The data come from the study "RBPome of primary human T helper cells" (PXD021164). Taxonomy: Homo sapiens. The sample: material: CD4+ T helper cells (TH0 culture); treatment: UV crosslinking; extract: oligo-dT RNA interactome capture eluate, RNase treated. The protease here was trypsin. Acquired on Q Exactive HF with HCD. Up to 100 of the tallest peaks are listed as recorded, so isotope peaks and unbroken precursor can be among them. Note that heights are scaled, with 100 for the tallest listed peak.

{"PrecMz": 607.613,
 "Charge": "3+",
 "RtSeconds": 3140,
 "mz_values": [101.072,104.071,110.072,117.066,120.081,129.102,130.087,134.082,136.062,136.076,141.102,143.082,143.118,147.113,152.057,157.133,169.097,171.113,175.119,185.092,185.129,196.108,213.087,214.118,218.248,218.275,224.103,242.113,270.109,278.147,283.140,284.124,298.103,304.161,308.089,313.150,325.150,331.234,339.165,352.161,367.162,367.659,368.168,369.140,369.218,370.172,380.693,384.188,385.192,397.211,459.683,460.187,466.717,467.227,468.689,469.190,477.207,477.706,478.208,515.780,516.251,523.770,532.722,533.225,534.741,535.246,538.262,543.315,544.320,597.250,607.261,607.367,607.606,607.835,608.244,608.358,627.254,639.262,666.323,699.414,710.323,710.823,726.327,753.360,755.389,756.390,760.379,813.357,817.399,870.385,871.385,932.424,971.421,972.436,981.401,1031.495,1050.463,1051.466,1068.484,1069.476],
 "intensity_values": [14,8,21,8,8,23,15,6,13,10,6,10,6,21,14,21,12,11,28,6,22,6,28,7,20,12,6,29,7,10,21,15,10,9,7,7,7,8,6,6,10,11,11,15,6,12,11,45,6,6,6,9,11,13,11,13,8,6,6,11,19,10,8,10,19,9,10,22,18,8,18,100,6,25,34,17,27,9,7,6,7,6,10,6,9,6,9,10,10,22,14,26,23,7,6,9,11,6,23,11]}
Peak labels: 101.072 Imm-Q; 117.066 a1; 136.076 Imm-Y; 175.119 y1; 214.118 a2; 224.103 b2-H2O; 242.113 b2; 283.140 int PGQ; 304.161 y2; 313.150 b3; 370.172 int PGQS; 384.188 b4; 385.192 b4 M+1; 467.227 y3; 477.207 y8-H2O^2; 477.706 y8-H2O^2 M+1; 478.208 y8-H2O^2 M+2; 534.741 y9^2; 535.246 y9^2 M+1; 538.262 b6; 627.254 y4; 666.323 b7; 710.323 y13-H2O^2; 710.823 y13-H2O^2 M+1; 726.327 y5; 753.360 b8; 813.357 y6; 870.385 y7; 871.385 y7 M+1; 971.421 y8; 1050.463 y9-H2O; 1051.466 y9-H2O M+1; 1068.484 y9
Assignment: [Carbamidomethyl]-SPAAPGQSPTGSVC[Carbamidomethyl]YER
Reliability: leaning
Precursor neutral mass: 1819.817 Da